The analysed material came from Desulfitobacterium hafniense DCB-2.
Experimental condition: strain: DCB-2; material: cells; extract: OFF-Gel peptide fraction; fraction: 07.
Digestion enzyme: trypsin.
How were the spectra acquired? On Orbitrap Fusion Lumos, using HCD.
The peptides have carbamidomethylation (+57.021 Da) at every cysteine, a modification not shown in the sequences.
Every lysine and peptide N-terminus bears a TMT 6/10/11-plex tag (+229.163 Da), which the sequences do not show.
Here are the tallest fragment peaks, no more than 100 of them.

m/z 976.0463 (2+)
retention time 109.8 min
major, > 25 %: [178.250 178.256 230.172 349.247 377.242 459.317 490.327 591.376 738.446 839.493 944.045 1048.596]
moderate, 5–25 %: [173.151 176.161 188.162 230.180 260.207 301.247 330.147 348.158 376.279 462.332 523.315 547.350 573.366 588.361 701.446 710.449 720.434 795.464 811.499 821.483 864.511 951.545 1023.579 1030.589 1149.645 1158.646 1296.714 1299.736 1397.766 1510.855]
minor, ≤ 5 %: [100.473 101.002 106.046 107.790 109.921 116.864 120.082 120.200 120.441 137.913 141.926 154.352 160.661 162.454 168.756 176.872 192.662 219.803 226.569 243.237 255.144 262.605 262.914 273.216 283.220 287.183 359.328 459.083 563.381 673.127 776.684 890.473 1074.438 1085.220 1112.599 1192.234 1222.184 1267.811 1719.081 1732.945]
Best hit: FITFTPSYIEM(ox)K - 0.99
Monoisotopic mass: 1950.0578 Da
Precursor error: +10.4 ppm
Explained intensity: 73%
Backbone bonds with an ion: 9 of 11
Protein's organism: Desulfitobacterium hafniense
Order not fixed by the main ion series: P6-S7, Y8-I9
Marked peaks: 120.082 Imm-F | 230.172 intact tag | 330.147 PSY-H2O internal | 348.158 PSY internal | 349.247 a1 | 376.279 y1 | 377.242 b1 | 459.317 y2-CH4SO | 462.332 a2 | 490.327 b2 | 523.315 y2 | 563.381 a3 | 573.366 b3-H2O | 588.361 y3-CH4SO | 591.376 b3 | 701.446 y4-CH4SO | 710.449 a4 | 720.434 b4-H2O | 738.446 b4 | 811.499 a5 | 821.483 b5-H2O | 839.493 b5 | 864.511 y5-CH4SO | 944.045 precursor-CH4SO++ | 951.545 y6-CH4SO | 1023.579 b7 | 1048.596 y7-CH4SO | 1112.599 y7 | 1149.645 y8-CH4SO | 1296.714 y9-CH4SO | 1299.736 b9 | 1397.766 y10-CH4SO | 1510.855 y11-CH4SO